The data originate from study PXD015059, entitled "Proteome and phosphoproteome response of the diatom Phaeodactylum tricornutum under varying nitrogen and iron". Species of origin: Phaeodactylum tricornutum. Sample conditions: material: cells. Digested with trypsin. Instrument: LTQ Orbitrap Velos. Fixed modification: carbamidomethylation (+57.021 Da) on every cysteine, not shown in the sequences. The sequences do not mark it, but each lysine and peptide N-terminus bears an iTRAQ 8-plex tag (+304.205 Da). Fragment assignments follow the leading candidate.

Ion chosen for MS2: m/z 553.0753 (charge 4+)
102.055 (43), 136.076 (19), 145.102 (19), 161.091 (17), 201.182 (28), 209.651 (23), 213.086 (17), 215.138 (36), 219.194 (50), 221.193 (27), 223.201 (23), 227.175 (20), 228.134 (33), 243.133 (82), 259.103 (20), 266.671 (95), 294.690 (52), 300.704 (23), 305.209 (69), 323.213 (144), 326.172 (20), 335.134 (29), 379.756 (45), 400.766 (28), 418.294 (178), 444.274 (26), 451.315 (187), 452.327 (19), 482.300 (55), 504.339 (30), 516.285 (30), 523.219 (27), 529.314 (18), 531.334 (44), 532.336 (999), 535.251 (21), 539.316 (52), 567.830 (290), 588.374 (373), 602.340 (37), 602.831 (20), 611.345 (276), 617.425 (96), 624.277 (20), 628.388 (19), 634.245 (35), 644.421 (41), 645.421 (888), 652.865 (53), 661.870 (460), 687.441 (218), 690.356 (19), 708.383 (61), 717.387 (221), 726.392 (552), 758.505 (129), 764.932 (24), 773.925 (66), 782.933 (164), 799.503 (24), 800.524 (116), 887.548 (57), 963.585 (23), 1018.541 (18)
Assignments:
| m/z | ion |
|---|---|
| 451.315 | y1 +K |
| 588.374 | y2 +H |
| 294.690 | y2(2+) |
| 687.441 | y3 +V |
| 800.524 | y4 +L |
| 400.766 | y4(2+) |
| 963.585 | y5 +Y |
| 482.300 | y5(2+) |
| 539.316 | y6(2+) +N |
| 567.830 | y7(2+) +G |
| 611.345 | y8(2+) +S |
| 661.870 | y9(2+) +T |
| 726.392 | y10(2+) +E |
| 782.933 | y11(2+) +L |
| 418.294 | b1 +L |
| 532.336 | b2 +N |
| 645.421 | b3 +I |
| 758.505 | b4 +L |
| 887.548 | b5 +E |
| 602.340 | y8-H2O(2+) |
| 602.831 | y8-NH3(2+) |
| 652.865 | y9-H2O(2+) |
| 717.387 | y10-H2O(2+) |
| 773.925 | y11-H2O(2+) |
| 628.388 | b3-NH3 |
| 504.339 | a2 |
| 617.425 | a3 |
| 215.138 | int(LE-CO) |
| 227.175 | int(IL) |
| 228.134 | int(NI) |
| 243.133 | int(LE) |
| 259.103 | int(SGN) |
| 335.134 | int(GNY) |
| 102.055 | Imm-E |
| 136.076 | Imm-Y |
| 305.209 | cleaved tag |
Candidates, best first: {"LNILETSGNYLVHK": "99%"}
Modified residues: only the fixed ones; Calculated monoisotopic mass: 2208.2728 Da; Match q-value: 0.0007